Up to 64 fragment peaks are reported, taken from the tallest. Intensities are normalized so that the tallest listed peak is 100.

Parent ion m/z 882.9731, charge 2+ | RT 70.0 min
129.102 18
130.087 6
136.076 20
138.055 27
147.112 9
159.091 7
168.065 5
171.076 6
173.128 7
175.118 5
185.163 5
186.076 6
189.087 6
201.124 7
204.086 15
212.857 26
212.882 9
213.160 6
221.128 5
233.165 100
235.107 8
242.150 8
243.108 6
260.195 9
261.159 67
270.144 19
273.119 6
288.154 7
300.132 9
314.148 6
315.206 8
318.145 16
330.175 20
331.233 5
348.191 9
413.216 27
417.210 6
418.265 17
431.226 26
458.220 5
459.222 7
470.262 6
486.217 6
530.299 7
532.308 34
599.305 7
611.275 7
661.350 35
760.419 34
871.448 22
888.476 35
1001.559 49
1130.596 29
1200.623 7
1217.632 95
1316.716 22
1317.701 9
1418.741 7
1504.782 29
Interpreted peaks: 233.165 is a2; 1217.632 is y11; 261.159 is b2; 1001.559 is y9; 661.350 is y6; 888.476 is y8; 532.308 is y5; 760.419 is y7; 1130.596 is y10; 1504.782 is y14; 431.226 is b4-H2O; 871.448 is y8-NH3; 270.144 is int. STV-H2O; 129.102 is y1-H2O; 418.265 is y4; 348.191 is b3; 147.112 is y1; 260.195 is y2; 242.150 is int. IQ; 235.107 is int. FS; 288.154 is int. STV; 201.124 is int. TV; 530.299 is b5-H2O; 173.128 is int. TV-CO; 273.119 is int. NSA; 470.262 is int. EIQV; 171.076 is int. ST-H2O; 189.087 is int. ST; 130.087 is y1-NH3; 458.220 is int. SEIQ; 331.233 is y3
Possible peptides:
  LFSTVSEIQVENSALK: 99%
Molecular formula: C78H129N19O27 | Calculated monoisotopic mass: 1763.9305 Da | Explained intensity: 70% | Backbone bonds with an ion: 13 of 15 | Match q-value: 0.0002 | Protein match: MIB/HERC2 domain-containing protein (DPMN_061414, A0A9D4HIF4) | Species: Dreissena polymorpha | Precursor neutral mass: 1763.932 Da | Residues whose order the peaks leave open: L1-F2, T4-V5

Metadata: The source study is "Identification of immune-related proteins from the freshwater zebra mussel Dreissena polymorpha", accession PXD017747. The sample analysed here came from Dreissena polymorpha. Proteins were subjected to digestion with trypsin. For these measurements the instrument was Q Exactive HF.